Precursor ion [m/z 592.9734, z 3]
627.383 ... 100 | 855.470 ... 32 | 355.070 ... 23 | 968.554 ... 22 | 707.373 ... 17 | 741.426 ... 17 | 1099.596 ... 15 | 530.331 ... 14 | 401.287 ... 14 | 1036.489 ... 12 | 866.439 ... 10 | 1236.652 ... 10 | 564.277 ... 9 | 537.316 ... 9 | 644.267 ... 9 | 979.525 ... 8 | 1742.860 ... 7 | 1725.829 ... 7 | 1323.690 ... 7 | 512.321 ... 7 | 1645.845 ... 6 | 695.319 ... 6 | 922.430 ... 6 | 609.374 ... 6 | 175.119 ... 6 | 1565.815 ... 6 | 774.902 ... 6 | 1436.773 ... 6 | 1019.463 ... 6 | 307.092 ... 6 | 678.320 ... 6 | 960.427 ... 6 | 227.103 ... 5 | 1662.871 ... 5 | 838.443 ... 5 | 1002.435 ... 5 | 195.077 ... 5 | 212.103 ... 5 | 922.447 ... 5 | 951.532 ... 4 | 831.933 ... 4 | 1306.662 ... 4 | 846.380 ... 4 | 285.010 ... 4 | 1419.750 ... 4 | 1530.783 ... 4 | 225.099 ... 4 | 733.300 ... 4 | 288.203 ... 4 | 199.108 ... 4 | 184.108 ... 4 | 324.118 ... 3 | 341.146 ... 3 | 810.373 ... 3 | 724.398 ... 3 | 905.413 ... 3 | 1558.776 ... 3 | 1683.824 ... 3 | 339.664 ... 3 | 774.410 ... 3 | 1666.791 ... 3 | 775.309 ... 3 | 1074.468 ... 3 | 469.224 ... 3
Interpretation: NPEISHMLNNPELLR - 99%
Modifications: none
Elemental formula: C76H125N23O24S
Calculated mass: 1775.8989 Da
Precursor error: -0.3 ppm
Matched intensity: 73%
Bonds covered: 14 of 14
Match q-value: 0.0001
Neutral mass: 1775.898 Da
Residues whose order the peaks leave open: none
Labelled peaks: 175.119 is y1, 184.108 is a2, 195.077 is b2-17, 199.108 is internal-PE-28, 212.103 is b2, 225.099 is internal-SH, 227.103 is internal-PE, 288.203 is y2, 324.118 is b3-17, 339.664 is b6^2+, 341.146 is b3, 401.287 is y3, 469.224 is internal-ISHM, 512.321 is y4-18, 530.331 is y4, 564.277 is internal-PEISH, 609.374 is y5-18, 627.383 is y5, 678.320 is b6, 695.319 is internal-PEISHM, 724.398 is y6-17, 741.426 is y6, 774.410 is y13-18^2+, 774.902 is y13-17^2+, 831.933 is y14^2+, 838.443 is y7-17, 855.470 is y7, 905.413 is b8-17, 922.447 is b8, 951.532 is y8-17, 968.554 is y8, 1019.463 is b9-17, 1036.489 is b9, 1099.596 is y9, 1236.652 is y10, 1306.662 is y11-17, 1323.690 is y11, 1419.750 is y12-17, 1436.773 is y12, 1565.815 is y13, 1645.845 is y14-17, 1662.871 is y14

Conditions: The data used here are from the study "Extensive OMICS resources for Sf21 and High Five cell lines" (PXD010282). Organisms in this study: Spodoptera frugiperda and Trichoplusia ni. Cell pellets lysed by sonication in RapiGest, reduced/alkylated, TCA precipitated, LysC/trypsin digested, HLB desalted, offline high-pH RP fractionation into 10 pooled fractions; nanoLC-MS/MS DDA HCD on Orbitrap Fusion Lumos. Protease: trypsin. Processing: isotope clusters collapsed and converted to charge 1; other peaks left as measured.